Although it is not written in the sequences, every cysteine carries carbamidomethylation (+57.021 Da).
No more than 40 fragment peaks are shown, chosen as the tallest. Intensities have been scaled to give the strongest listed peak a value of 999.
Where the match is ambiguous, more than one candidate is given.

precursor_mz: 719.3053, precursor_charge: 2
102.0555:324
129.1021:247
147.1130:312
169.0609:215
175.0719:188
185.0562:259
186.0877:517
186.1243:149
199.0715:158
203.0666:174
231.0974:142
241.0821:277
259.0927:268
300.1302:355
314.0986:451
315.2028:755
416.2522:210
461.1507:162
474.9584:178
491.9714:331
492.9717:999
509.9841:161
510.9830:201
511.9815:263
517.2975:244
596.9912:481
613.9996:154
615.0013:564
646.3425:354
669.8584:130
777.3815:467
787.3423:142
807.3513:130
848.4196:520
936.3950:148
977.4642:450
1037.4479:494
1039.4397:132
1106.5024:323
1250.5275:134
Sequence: DSEEEAMETTPAK - 0.90
Formula: C57H92N14O27S; Share of listed intensity explained: 50%; Protein: Nucleolin (NCL, P19338); Location: 205-217; Species: Homo sapiens; Precursor neutral mass: 1436.596 Da
Fragment annotation: 315.20 [y3+] | 848.42 [y8+] | 777.38 [y7+] | 314.10 [b3-H2O+] | 977.46 [y9+] | 646.34 [y6+] | 102.06 [E immonium] | 1106.50 [y10+] | 147.11 [y1+] | 241.08 [int EE-H2O] | 259.09 [int EE] | 185.06 [b2-H2O+] | 129.10 [y1-H2O+] | 517.30 [y5+] | 416.25 [y4+] | 175.07 [a2+] | 203.07 [b2+] | 461.15 [b4+] | 231.10 [int ET]

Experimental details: Taxon: Homo sapiens. Recorded for this sample: material: colorectal tissue, microdissected cells (FFPE); clinical group: cancer. Fragmentation | HCD.